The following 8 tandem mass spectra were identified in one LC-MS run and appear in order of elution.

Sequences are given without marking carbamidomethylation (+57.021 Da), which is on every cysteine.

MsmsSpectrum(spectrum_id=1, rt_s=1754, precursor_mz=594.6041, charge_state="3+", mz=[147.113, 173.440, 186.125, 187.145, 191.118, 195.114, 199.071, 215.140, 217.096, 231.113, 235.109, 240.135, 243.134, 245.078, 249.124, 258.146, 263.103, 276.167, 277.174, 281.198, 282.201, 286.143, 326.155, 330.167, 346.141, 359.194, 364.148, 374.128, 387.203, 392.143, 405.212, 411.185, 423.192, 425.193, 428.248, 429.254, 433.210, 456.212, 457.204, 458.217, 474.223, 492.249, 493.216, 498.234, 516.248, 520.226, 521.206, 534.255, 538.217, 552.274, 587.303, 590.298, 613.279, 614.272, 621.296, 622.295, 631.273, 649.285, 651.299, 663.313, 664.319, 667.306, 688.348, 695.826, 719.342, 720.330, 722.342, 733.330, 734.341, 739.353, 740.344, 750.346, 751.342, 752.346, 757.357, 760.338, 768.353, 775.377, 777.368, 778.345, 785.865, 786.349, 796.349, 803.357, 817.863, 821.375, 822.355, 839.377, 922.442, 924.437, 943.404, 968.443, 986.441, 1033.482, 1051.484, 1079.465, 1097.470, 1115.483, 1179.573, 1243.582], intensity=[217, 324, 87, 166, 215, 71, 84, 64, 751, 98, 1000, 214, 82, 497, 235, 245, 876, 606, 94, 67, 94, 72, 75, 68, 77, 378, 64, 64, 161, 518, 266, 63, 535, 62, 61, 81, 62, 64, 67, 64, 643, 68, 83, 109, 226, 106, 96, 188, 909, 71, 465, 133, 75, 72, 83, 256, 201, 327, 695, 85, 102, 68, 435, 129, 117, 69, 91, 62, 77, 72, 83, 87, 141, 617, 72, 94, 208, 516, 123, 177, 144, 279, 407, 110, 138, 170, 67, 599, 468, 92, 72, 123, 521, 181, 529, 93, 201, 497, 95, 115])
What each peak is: y1+ = 147.113; y3+ = 423.192; y4+ = 538.217; y5+ = 651.299; y5++ = 326.155; y6+ = 752.346; y7+ = 839.377; y8+ = 986.441; y9+ = 1115.483; y10+ = 1243.582; y10++ = 622.295; y11++ = 695.826; y12++ = 760.338; y13++ = 817.863; b2+ = 263.103; b3+ = 392.143; b5+ = 667.306; b6+ = 796.349; b7+ = 943.404; y2-H2O+ = 258.146; y5-CH4SO+ = 587.303; y6-CH4SO+ = 688.348; y6-H2O+ = 734.341; y7-CH4SO+ = 775.377; y7-H2O+ = 821.375; y7-NH3+ = 822.355; y7-H2O++ = 411.185; y8-CH4SO+ = 922.442; y8-H2O+ = 968.443; y9-CH4SO+ = 1051.484; y9-H2O+ = 1097.470; y10-CH4SO++ = 590.298; y12-H2O++ = 751.342; y13-CH4SO++ = 785.865; b3-H2O+ = 374.128; b4-H2O+ = 521.206; b5-H2O+ = 649.285; b6-H2O+ = 778.345; b10-NH3++ = 614.272; a2+ = 235.109; a3+ = 364.148; a6+ = 768.353; int(TL-CO) = 187.145; int(TL) = 215.140; int(DE) = 245.078; int(FK) = 276.167; int(TLD) = 330.167; int(EFK-H2O) = 387.203; int(EFK) = 405.212; int(EFKE) = 534.255
Rank 1: FDEFKEFSTLDM(ox)EK (prob. 99%)
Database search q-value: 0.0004
Precursor neutral mass: 1780.790 Da

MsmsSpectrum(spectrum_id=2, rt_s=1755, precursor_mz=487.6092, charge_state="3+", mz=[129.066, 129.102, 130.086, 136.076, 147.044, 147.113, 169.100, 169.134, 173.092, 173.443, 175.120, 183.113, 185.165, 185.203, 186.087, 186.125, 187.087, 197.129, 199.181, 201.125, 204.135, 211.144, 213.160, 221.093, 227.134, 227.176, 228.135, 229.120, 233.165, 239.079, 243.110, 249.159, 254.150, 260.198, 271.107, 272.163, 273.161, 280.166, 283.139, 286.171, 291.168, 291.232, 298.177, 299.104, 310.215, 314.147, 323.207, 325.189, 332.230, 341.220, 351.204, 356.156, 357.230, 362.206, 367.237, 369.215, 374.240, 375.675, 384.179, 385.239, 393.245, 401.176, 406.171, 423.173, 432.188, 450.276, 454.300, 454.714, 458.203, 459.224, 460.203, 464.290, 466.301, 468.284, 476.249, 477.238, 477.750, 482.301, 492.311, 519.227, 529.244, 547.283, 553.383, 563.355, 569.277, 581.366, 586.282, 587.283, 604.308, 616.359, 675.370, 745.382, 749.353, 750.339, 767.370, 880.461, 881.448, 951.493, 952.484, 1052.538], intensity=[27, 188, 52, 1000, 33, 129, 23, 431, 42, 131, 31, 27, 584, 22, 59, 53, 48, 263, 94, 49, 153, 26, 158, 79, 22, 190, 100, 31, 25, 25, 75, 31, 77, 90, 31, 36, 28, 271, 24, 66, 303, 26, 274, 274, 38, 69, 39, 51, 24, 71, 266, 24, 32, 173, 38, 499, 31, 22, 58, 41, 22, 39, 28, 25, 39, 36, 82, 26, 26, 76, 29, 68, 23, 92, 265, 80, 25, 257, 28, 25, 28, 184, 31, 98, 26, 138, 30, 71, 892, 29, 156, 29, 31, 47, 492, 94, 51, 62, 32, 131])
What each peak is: y1+ = 147.113; y2+ = 204.135; y3+ = 291.168; y4+ = 362.206; y5+ = 476.249; y6+ = 547.283; y7+ = 604.308; y8+ = 767.370; y9+ = 880.461; y10+ = 951.493; y11+ = 1052.538; b2+ = 213.160; b3+ = 310.215; b6+ = 581.366; y1-H2O+ = 129.102; y1-NH3+ = 130.086; y2-H2O+ = 186.125; y4-NH3++ = 173.092; y5-NH3+ = 459.224; y7-NH3+ = 587.283; y8-H2O+ = 749.353; y8-NH3+ = 750.339; y8-NH3++ = 375.675; b6-H2O+ = 563.355; a2+ = 185.165; int(GA) = 129.066; int(PV-CO) = 169.134; int(VT-H2O) = 183.113; int(AN) = 186.087; int(PV) = 197.129; int(VT) = 201.125; int(LP) = 211.144; int(YG) = 221.093; int(GAN) = 243.110; int(VTA-H2O) = 254.150; int(VTA) = 272.163; int(PVT-H2O) = 280.166; int(PVT) = 298.177; int(GANA) = 314.147; int(PVTA) = 369.215; int(YGAN) = 406.171; int(PVTAI) = 482.301; Y immonium = 136.076
Rank 1: VLPVTAIYGANASGK (prob. 99%)
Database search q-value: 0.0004
Precursor neutral mass: 1459.806 Da

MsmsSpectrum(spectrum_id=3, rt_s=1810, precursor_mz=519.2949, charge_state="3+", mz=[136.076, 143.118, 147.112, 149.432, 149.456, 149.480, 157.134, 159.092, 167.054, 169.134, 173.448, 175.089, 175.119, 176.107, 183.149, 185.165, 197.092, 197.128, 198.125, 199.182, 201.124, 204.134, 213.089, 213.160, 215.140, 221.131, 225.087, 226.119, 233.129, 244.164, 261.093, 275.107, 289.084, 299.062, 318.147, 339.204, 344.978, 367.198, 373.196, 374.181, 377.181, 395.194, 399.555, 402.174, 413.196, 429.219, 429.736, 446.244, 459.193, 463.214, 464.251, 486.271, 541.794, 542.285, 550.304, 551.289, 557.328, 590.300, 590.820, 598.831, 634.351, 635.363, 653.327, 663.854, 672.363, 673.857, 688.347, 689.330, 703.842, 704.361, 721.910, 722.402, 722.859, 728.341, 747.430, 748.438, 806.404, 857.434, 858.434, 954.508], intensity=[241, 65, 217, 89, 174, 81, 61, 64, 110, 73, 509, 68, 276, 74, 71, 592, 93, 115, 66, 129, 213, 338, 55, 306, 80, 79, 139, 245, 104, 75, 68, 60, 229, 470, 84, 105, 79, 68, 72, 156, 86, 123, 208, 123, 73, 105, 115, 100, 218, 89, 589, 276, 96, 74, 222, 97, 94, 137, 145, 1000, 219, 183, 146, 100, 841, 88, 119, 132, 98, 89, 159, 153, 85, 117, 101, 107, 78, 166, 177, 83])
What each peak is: y1+ = 175.119; y5+ = 688.347; y7++ = 429.736; y8++ = 486.271; y9++ = 550.304; y10++ = 598.831; y10+++ = 399.555; y11++ = 672.363; y12++ = 721.910; b2+ = 213.160; y4-NH3+ = 542.285; y6-NH3+ = 728.341; y8-NH3+ = 954.508; y9-NH3++ = 541.794; y11-NH3++ = 663.854; a2+ = 185.165; int(PQI) = 339.204
Rank 1: IVFPQILGENNRR (prob. 99%)
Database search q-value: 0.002
Precursor neutral mass: 1554.863 Da

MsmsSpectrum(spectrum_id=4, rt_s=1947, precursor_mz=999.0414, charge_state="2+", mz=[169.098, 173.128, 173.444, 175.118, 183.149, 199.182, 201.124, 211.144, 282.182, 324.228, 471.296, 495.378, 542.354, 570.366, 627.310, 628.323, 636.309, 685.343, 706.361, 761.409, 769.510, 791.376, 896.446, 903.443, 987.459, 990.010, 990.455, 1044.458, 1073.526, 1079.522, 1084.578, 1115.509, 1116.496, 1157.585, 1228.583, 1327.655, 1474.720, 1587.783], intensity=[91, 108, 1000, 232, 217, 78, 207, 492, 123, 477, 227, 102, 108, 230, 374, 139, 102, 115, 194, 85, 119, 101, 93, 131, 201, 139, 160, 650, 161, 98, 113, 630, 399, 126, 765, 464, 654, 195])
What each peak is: y1+ = 175.118; y5+ = 627.310; y10+ = 1044.458; y11+ = 1115.509; y12+ = 1228.583; y13+ = 1327.655; y14+ = 1474.720; y15+ = 1587.783; b7+ = 769.510; int(AP) = 169.098; int(PL-CO) = 183.149; int(PL) = 211.144; int(APL) = 282.182; int(PLI) = 324.228; int(PLIF) = 471.296; int(PLIFV) = 570.366
Rank 1: KAPLIFVLAGTGSDYSTTR (prob. 90%)
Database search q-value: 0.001
Precursor neutral mass: 1996.068 Da

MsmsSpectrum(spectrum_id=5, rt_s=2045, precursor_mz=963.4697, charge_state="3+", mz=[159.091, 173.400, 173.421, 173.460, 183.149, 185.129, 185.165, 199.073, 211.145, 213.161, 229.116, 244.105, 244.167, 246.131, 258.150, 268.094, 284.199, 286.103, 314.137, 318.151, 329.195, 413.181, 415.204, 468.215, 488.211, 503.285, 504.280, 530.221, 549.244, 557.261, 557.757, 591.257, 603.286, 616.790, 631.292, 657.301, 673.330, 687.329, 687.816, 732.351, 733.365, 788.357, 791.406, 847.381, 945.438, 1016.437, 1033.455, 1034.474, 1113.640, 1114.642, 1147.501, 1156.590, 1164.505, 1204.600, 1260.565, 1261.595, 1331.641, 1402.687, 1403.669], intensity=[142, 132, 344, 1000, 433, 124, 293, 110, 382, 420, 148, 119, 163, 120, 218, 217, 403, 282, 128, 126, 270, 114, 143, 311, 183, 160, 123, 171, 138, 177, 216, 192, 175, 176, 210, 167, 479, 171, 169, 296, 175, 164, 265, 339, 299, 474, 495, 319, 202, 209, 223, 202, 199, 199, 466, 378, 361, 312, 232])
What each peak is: y4+ = 503.285; y6+ = 732.351; y7+ = 847.381; y8+ = 1033.455; y12+ = 1331.641; y13+ = 1402.687; b4+ = 530.221; b8+ = 1016.437; b10+ = 1260.565; b11++ = 687.329; y2-NH3+ = 258.150; y12-H2O++ = 657.301; W immonium = 159.091
Rank 1: EERDKWGDFPIIAAGGIWDNDDIQK (prob. 90%)
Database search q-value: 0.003
Precursor neutral mass: 2887.387 Da

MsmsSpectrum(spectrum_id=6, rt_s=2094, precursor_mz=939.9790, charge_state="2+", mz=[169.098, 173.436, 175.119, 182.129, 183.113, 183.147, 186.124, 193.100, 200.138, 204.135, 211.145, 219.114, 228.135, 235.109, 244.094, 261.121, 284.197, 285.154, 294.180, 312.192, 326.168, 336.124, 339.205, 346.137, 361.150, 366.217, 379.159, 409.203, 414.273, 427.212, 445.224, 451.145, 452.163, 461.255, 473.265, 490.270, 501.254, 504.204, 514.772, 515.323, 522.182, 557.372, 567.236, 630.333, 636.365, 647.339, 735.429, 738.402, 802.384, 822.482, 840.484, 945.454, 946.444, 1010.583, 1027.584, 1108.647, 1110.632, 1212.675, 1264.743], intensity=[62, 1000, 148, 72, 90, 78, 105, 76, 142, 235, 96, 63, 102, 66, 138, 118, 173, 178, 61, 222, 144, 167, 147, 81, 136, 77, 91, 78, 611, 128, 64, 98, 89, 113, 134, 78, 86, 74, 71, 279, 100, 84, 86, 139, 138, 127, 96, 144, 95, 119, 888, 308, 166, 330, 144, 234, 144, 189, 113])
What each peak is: y2+ = 204.135; y4+ = 414.273; y5+ = 515.323; y8+ = 840.484; y10+ = 1010.583; b3+ = 244.094; b5+ = 522.182; y2-H2O+ = 186.124; y8-H2O+ = 822.482; int(TPI-H2O) = 294.180; int(TPI) = 312.192; int(DGYD) = 451.145
Rank 1: ADGYDFTVGIPLDTPIGK (prob. 90%)
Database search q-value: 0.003
Precursor neutral mass: 1877.943 Da

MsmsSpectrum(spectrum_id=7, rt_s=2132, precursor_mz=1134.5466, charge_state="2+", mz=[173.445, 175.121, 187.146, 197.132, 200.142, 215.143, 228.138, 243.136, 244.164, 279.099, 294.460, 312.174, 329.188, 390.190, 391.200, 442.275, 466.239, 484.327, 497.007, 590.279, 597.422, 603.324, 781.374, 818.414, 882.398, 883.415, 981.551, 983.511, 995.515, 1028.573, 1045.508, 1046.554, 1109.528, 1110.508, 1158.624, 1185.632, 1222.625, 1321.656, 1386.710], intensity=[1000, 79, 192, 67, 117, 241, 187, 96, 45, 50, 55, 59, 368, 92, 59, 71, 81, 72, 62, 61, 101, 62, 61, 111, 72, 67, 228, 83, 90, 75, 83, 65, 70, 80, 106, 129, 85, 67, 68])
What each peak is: y4+ = 466.239; y7+ = 781.374; y8+ = 882.398; y10+ = 1109.528; y11+ = 1222.625; b2+ = 215.143; b3+ = 329.188; b4+ = 442.275; b7+ = 883.415; b11+ = 1386.710; y2-H2O+ = 200.142; y8-CH4SO+ = 818.414; y11-CH4SO+ = 1158.624; b2-H2O+ = 197.132; a2+ = 187.146; int(NLY) = 391.200
Rank 1: TINLYDYYLNLTNSNTM(ox)AK (prob. 90%)
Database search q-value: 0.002
Precursor neutral mass: 2267.079 Da

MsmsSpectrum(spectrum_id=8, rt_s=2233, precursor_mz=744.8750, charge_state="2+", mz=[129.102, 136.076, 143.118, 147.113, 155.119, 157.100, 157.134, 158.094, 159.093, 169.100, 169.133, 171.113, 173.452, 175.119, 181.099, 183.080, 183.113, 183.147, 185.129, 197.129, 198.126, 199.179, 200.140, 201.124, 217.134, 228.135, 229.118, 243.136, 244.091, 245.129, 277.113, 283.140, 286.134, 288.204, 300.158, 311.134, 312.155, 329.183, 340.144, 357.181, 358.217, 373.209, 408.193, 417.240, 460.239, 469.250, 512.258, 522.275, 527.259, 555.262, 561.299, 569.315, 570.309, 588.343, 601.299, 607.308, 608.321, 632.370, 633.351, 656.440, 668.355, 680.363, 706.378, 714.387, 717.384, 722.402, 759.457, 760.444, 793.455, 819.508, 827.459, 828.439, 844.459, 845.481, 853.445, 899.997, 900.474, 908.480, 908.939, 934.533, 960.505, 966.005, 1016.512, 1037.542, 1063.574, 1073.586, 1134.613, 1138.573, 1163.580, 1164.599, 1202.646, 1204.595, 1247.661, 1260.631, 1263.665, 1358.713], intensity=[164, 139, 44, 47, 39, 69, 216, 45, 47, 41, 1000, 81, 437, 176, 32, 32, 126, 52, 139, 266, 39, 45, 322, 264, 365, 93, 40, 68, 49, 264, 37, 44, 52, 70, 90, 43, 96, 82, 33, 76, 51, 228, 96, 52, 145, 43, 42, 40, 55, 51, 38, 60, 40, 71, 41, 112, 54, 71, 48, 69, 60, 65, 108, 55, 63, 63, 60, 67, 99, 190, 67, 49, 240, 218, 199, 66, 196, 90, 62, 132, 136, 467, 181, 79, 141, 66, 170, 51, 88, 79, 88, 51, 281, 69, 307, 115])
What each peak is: y1+ = 147.113; y3+ = 373.209; y4+ = 460.239; y5+ = 607.308; y6+ = 706.378; y7+ = 853.445; y8+ = 1016.512; y9+ = 1163.580; y10+ = 1260.631; b2+ = 229.118; y1-H2O+ = 129.102; a2+ = 201.124; Y immonium = 136.076
Rank 1: EVPFYFVFSPEK (prob. 90%)
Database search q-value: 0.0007
Precursor neutral mass: 1487.735 Da
Likely also present: ALEGLEFLGVELDKEINSVR (3+, m/z 744.40): y1+ = 175.119; b2+ = 185.129; y5+ = 588.343; y7+ = 845.481; y8+ = 960.505; y10+ = 1202.646

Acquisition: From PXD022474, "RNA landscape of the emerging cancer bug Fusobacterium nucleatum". Sampled organism(s): Fusobacterium nucleatum subsp. nucleatum ATCC 23726. Experimental condition: strain: ATCC 23726. Cleaved with trypsin. The peptide ions were fragmented by HCD; the mass spectrometer was Orbitrap Fusion.